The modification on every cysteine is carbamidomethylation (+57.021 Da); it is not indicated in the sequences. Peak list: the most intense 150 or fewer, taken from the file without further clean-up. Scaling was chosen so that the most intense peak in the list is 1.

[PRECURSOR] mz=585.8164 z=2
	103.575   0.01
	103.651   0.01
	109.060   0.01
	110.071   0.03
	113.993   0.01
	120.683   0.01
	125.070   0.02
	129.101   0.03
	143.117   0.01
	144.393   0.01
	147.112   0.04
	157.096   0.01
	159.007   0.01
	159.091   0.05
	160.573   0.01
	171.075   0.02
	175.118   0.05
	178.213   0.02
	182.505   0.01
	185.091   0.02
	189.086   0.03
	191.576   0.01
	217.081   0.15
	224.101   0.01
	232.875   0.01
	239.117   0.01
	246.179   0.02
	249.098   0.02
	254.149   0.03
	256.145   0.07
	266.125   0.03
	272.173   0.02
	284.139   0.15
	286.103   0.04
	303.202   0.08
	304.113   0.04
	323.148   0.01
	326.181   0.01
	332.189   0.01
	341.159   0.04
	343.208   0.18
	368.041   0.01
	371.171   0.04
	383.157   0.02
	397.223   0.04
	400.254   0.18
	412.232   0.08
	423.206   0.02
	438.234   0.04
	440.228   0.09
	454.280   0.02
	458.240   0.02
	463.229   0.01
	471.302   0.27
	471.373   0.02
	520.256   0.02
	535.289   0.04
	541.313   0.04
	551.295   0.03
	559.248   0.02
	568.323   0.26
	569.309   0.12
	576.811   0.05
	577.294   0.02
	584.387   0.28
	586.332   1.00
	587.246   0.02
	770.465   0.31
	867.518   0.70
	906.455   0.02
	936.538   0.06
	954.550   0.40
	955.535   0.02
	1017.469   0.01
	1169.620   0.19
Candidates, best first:
#1 TDSPWIKPAR [near certain, 99%]
Mods: none
Molecular formula: C53H83N15O15
Precursor error: -0.9 ppm
Intensity explained: 47%
Bond coverage: 7 of 9
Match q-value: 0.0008
Observed mass: 1169.618 Da
Residues whose order the peaks leave open: W5-I6, P8-A9
Peak labels: 867.518 is y7; 954.550 is y8; 770.465 is y6; 471.302 is y4; 343.208 is y3; 217.081 is b2; 284.139 is int. PW; 256.145 is int. PW-CO; 936.538 is y8-H2O; 159.091 is imm(W); 576.811 is p-H2O++; 175.118 is y1; 397.223 is int. PWI; 304.113 is b3; 371.171 is int. SPW; 535.289 is y9++; 286.103 is b3-H2O; 189.086 is a2; 185.091 is int. SP; 383.157 is b4-H2O; 454.280 is y4-NH3; 157.096 is int. SP-CO; 326.181 is y3-NH3

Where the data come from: Cell lysate digested and fractionated offline (about 48 fractions); fractions analysed by LC-MS/MS on an Orbitrap Fusion Lumos, processed with MaxQuant. Proteins were proteolysed with trypsin. Data were collected on Orbitrap Fusion Lumos.